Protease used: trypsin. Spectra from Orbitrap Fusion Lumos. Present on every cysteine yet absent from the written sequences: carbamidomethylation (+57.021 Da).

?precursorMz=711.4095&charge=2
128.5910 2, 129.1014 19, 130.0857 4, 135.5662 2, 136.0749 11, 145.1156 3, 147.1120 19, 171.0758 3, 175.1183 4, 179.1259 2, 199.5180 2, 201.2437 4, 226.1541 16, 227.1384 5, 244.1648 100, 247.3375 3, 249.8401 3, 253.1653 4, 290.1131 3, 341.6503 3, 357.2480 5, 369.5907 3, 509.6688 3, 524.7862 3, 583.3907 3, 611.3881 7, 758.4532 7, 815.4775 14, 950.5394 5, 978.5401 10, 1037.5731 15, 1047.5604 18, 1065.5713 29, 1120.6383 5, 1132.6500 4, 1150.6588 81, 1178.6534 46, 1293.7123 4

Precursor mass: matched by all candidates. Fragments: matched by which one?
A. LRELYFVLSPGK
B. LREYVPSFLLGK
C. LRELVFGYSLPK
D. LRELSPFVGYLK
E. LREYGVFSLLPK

Choice C, LRELVFGYSLPK. b and y ion matches: 1 for A, 1 for B, 9 for C, 1 for D and 5 for E.

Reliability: confident, 99%
Assignments: 244.16 = y2; 1150.66 = a10; 1178.65 = b10; 1065.57 = b9; 147.11 = y1; 129.10 = y1-H2O; 1047.56 = b9-H2O; 226.15 = y2-H2O; 1037.57 = a9; 815.48 = b7; 136.07 = imm. Y; 978.54 = b8; 611.39 = b5; 758.45 = b6; 950.54 = a8; 227.14 = y2-NH3; 357.25 = y3; 130.09 = y1-NH3; 253.17 = b2-NH3; 583.39 = a5